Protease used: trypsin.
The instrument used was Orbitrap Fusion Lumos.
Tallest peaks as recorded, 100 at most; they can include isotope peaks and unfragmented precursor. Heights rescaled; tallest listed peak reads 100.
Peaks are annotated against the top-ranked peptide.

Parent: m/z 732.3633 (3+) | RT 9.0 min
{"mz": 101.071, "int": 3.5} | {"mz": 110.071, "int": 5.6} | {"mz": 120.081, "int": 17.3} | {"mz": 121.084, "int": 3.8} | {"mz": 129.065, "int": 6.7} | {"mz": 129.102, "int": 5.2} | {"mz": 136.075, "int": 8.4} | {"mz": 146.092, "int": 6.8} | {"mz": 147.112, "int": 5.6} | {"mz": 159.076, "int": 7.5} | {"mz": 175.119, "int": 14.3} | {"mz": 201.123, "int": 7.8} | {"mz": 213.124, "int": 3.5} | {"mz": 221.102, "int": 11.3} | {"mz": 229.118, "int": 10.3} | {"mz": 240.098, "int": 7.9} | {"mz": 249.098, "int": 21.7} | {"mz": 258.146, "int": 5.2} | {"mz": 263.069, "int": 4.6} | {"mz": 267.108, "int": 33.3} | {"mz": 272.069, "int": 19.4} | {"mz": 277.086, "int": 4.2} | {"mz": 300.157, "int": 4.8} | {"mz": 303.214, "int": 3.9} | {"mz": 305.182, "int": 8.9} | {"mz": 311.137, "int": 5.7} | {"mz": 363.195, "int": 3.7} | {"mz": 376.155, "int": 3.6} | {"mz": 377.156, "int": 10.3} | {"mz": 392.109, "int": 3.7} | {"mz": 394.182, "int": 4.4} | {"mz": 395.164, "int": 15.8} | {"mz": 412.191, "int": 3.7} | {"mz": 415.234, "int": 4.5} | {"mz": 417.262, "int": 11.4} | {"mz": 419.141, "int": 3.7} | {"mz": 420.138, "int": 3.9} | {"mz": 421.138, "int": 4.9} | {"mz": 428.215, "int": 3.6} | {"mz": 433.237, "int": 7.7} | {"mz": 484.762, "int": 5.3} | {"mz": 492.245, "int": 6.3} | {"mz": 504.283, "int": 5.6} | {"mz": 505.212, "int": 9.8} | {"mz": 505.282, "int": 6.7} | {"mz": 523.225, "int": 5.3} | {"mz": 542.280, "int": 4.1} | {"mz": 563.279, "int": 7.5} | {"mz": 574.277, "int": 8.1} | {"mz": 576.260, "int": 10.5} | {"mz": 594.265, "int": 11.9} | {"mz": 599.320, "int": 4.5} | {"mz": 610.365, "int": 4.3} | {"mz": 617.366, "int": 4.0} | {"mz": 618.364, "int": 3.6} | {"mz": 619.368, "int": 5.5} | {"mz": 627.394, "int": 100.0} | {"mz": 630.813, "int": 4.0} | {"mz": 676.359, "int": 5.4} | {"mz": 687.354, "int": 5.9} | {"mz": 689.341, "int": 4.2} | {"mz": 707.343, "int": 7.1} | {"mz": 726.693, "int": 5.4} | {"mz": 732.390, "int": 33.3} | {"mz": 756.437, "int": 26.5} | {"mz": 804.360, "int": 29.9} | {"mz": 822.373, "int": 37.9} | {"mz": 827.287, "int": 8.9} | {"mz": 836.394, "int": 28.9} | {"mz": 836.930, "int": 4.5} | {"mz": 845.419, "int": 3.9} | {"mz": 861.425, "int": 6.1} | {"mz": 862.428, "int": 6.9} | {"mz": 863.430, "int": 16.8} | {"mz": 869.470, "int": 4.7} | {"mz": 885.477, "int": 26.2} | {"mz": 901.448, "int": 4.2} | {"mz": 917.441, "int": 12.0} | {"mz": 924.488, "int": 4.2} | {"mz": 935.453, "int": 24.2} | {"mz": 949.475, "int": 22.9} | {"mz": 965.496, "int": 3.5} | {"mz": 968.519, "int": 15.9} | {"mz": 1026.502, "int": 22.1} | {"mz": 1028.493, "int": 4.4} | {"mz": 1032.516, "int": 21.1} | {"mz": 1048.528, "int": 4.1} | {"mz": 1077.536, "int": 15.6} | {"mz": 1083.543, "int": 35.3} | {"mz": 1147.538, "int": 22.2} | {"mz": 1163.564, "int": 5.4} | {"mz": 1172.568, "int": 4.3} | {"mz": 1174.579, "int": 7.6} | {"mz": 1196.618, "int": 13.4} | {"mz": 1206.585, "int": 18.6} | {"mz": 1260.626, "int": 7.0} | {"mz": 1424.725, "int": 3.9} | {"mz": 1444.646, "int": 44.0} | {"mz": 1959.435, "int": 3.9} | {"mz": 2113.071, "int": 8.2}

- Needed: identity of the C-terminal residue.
  It is arginine (R).

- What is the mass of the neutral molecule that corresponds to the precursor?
  2194.068 Da. Working: subtract the proton mass 1.00728 from the m/z, then multiply by 3.

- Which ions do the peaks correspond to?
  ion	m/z
y1 +R	175.12
y2 +K	303.21
y3 +N	417.26
y5 +PI	627.39
y6 +E	756.44
y7 +E	885.48
y8 +M[Oxidation]	1032.52
y9 +D	1147.54
y9 2+	574.28
y10 +L	1260.63
y10 2+	630.81
y11 2+ +I	687.35
y14 2+ +ALD	836.93
b2 +EH	267.11
b3 +Q	395.16
b4 +Q	523.23
b5 +A	594.27
b6 +L	707.34
b7 +D	822.37
b8 +I	935.45
b9 +L	1048.53
b10 +D	1163.56
y5-NH3	610.37
y8-CH4SO	968.52
y9-CH4SO	1083.54
y10-CH4SO	1196.62
y12-CH4SO	1424.73
b2-H2O	249.10
b3-H2O	377.16
b4-H2O	505.21
b5-H2O	576.26
b6-H2O	689.34
b7-H2O	804.36
b8-H2O	917.44
precursor-NH3 3+	726.69
internal LD-CO	201.12
internal LD	229.12
internal DM[Oxidation]	263.07
internal M[Oxidation]E	277.09
internal ALD	300.16
internal LDM[Oxidation]	376.16
internal DM[Oxidation]E	392.11
internal HQQ	394.18
internal QALD	428.22
imm(Q)	101.07
imm(H)	110.07

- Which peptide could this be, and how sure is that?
  EHQQALDILDM[Oxidation]EEPINKR (prob. 99%)

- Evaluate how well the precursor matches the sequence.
  The error is -0.3 ppm, given a calculated m/z of 732.3636.

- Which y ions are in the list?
  y1, y2, y3, y5, y6, y7, y8, y9, y10, y11 and y14.

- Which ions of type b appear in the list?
  b2, b3, b4, b5, b6, b7, b8, b9 and b10.

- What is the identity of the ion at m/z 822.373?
  The annotation at m/z 822.373 is b7, which stands for the first 7 residues (EHQQALD), charge 1+.